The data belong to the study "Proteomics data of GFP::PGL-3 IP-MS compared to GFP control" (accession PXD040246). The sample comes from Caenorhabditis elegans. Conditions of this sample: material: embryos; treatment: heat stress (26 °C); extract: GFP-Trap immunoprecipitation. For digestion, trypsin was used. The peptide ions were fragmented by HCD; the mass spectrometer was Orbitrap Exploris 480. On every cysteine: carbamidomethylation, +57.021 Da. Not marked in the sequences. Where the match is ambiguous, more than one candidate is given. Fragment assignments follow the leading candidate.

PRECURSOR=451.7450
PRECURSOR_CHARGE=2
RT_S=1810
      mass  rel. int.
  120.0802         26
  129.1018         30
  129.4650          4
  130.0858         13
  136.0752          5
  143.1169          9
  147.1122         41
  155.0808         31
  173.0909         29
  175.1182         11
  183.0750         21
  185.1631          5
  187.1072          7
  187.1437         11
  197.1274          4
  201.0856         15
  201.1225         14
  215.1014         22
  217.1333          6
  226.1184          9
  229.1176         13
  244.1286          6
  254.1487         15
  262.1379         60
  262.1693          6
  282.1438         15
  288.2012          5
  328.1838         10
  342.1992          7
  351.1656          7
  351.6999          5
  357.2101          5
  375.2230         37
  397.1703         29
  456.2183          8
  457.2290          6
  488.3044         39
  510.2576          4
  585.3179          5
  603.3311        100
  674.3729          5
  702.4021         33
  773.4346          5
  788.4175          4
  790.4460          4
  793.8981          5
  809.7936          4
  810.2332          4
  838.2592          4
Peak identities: 129.10 y1-H2O | 130.09 y1-NH3 | 147.11 y1 | 173.09 a2 | 183.08 b2-H2O | 187.11 internal-VD-CO | 201.09 b2 | 201.12 internal-DL-CO | 215.10 internal-VD | 229.12 internal-DL | 244.13 y2-H2O | 262.14 y2 | 282.14 b3-H2O | 328.18 internal-VDL | 342.20 internal-DLL | 351.70 y6++ | 357.21 y3-H2O | 375.22 y3 | 397.17 b4-H2O | 457.23 internal-DLLD | 488.30 y4 | 510.26 b5-H2O | 585.32 y5-H2O | 603.33 y5 | 702.40 y6 | 773.43 y7
Likeliest peptide: EAVDLLDK
Probability correct: 99%
Modified residues: none
Monoisotopic mass: 901.4757 Da
Matched intensity: 75%
Bonds covered: 7 of 7
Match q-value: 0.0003
Protein match: Cyclin-dependent kinase 12 (cdk-12, P46551)
Precursor neutral mass: 901.475 Da
Residues whose order the peaks leave open: none